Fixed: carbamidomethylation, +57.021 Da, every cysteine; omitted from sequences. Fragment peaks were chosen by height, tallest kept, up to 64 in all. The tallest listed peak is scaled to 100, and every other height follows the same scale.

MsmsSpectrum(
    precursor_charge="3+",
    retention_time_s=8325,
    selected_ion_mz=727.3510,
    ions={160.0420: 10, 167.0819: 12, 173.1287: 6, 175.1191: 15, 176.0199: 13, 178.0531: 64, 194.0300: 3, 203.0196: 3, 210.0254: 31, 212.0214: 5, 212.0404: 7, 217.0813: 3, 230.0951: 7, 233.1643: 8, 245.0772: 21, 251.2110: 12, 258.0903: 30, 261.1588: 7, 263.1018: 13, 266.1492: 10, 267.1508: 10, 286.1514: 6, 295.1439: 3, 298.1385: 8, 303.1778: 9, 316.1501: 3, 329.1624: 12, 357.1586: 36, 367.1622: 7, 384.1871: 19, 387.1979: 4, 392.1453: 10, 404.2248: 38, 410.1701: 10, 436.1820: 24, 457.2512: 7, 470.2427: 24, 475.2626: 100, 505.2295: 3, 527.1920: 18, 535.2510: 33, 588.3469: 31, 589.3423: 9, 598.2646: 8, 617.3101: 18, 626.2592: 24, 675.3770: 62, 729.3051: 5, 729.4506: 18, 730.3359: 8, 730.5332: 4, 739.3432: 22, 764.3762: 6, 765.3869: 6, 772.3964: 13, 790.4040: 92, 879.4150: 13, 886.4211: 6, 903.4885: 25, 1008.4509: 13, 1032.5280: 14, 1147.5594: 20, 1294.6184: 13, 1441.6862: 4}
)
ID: [Gln->pyro-Glu]-QSAPCVLFFDELDSIATQR
Posterior probability: 99%
Formula: C96H146N24O32S
Theoretical neutral mass: 2179.0256 Da
Error: +2.6 ppm
Share of listed intensity explained: 69%
Bonds covered: 15 of 18
Order taken from the database: Q1-P4
Fragment annotation: 175.1191: y1 +R, 303.1778: y2 +Q, 404.2248: y3 +T, 475.2626: y4 +A, 588.3469: y5 +I, 675.3770: y6 +S, 790.4040: y7 +D, 903.4885: y8 +L, 1032.5280: y9 +E, 1147.5594: y10 +D, 1294.6184: y11 +F, 1441.6862: y12 +F, 367.1622: b4, 527.1920: b5 +C, 626.2592: b6 +V, 739.3432: b7 +L, 886.4211: b8 +F, 286.1514: y2-NH3, 387.1979: y3-NH3, 457.2512: y4-H2O, 772.3964: y7-H2O, 598.2646: a6, 217.0813: internal-DE-CO, 230.0951: internal-PC-CO, 233.1643: internal-LF-CO, 245.0772: internal-DE, 258.0903: internal-PC, 261.1588: internal-LF, 263.1018: internal-FD, 267.1508: internal-FF-CO, 295.1439: internal-FF, 298.1385: internal-LDS-H2O, 316.1501: internal-LDS, 357.1586: internal-PCV, 392.1453: internal-FDE, 410.1701: internal-FFD, 470.2427: internal-PCVL, 505.2295: internal-FDEL, 617.3101: internal-PCVLF, 764.3762: internal-PCVLFF

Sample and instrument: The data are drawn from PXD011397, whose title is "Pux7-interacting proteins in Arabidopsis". The sample is from Arabidopsis thaliana. GFP-Trap affinity pull-downs from Arabidopsis seedlings expressing GFP-PUX7, free GFP, or non-transgenic wild type were analysed by mass spectrometry to identify proteins interacting with the autophagy receptor PUX7, a Cdc48 adaptor. Three independent biological replicates per genotype were analysed. Conditions of this sample: material: seedlings; medium: liquid GM medium; extract: GFP-Trap pull-down eluate. Digestion was done with trypsin. The peptide ions were fragmented by HCD; the mass spectrometer was Q Exactive.